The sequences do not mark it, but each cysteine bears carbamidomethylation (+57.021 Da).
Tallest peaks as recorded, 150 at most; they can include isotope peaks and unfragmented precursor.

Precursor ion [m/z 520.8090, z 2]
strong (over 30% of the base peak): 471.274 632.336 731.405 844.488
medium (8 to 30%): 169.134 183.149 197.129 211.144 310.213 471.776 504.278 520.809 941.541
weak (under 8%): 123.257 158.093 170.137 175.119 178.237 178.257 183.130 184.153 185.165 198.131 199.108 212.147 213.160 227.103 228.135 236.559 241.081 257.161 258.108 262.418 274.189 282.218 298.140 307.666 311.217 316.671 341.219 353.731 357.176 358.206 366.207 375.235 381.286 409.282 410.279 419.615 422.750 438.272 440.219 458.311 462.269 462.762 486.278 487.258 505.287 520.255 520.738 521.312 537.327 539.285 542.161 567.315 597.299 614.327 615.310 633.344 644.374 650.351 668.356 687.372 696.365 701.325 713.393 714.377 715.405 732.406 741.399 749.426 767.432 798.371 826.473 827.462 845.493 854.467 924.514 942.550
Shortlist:
  VPLVQETVR | 0.99
Chemical formula: C46H81N13O14
Matched intensity: 96%
Precursor neutral mass: 1039.603 Da
Order not fixed by the main ion series: none
Annotated peaks: y8(2+) 471.274 | y6 731.405 | y7 844.488 | y5 632.336 | int(PL-CO) 183.149 | y8 941.541 | int(PL) 211.144 | b2 197.129 | b3 310.213 | a2 169.134 | y4 504.278 | prec(2+) 520.809 | y8(2+) M+1 471.776 | y7 M+1 845.493 | y6 M+1 732.406 | y3 375.235 | y1 175.119 | y5-NH3 615.310 | y8 M+1 942.550 | b4 409.282 | int(LV-CO) 185.165 | y5 M+1 633.344 | a4 381.286 | y5-H2O 614.327 | int(PLVQ) 438.272 | y8-NH3(2+) 462.762 | y8-H2O(2+) 462.269 | y2 274.189 | prec(2+) M+1 521.312 | int(LV) 213.160 | int(VQ) 228.135 | y6(2+) 366.207 | int(PLVQE) 567.315 | y7-NH3 827.462 | y6-NH3 714.377 | y6-H2O 713.393 | y5-H2O(2+) 307.666 | b7-H2O 749.426 | int(LVQ) 341.219 | y8-NH3 924.514 | y5(2+) 316.671 | int(PL-CO) M+1 184.153 | y2-NH3 257.161 | b3 M+1 311.217 | int(VQE) 357.176 | int(QE) 258.108 | y7-H2O 826.473 | int(PL) M+1 212.147 | y7(2+) 422.750 | y3-NH3 358.206 | y1-NH3 158.093 | a3 282.218 | b2 M+1 198.131 | b7 767.432 | a2 M+1 170.137

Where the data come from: Species sampled: Moorella thermoacetica ATCC 39073. Sample conditions: strain: ATCC 39073. For digestion, trypsin was used. Acquired on Orbitrap Fusion Lumos with HCD.